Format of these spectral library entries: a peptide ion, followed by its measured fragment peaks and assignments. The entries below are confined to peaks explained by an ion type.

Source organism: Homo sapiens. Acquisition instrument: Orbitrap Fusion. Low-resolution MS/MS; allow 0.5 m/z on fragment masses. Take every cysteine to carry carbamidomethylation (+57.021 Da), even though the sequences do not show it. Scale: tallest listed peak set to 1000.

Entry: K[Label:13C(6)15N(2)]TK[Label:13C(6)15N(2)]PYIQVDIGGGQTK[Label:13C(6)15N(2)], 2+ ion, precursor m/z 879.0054
155.0:74 "y1"
220.2:218 "b2-H2O"
238.2:462 "b2"
256.1:170 "y2"
356.2:101 "b3-H2O"
374.2:347 "b3"
441.2:69 "y4"
481.2:110 "y5-NH3"
498.2:88 "y5"
555.3:271 "y6"
556.2:76 "y6 13C"
668.4:364 "y7"
669.2:108 "y7 13C"
692.6:143 "y13(2+)"
747.5:127 "b6"
751.6:144 "b14(2+) or y14-H2O(2+)"
760.5:381 "y14(2+)"
765.4:85 "y8-H2O"
783.4:261 "y8"
784.4:90 "y8 13C"
811.1:101 "y15(2+)"
869.8:107 "p-H2O(2+)"
882.4:193 "y9"
883.4:76 "y9 13C"
974.6:68 "b8"
992.4:77 "y10-H2O"
993.4:141 "y10-NH3"
994.4:67 "y10-NH3 13C"
1010.5:222 "y10"
1011.5:109 "y10 13C"
1089.5:147 "b9"
1090.4:73 "b9 13C"
1123.5:190 "y11"
1124.6:104 "y11 13C"
1202.6:85 "b10"
1286.6:111 "y12"
1287.6:71 "y12 13C"
1365.6:93 "y13-H2O"
1383.7:1000 "y13"
1384.6:761 "y13 13C"
Probability: 99%

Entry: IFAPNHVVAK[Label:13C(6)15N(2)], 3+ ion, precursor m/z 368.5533
110.2:192 "H immonium"
120.1:1000 "F immonium"
137.2:390 "y1-H2O"
155.1:197 "y1"
208.2:50 "y2-H2O"
209.2:87 "y2-NH3"
226.2:152 "y2"
233.2:131 "a2"
282.2:112 "y8(3+)"
325.2:75 "y3"
332.2:80 "b3"
424.3:64 "y4"
561.3:62 "y5"
675.4:52 "y6"
Probability: 99%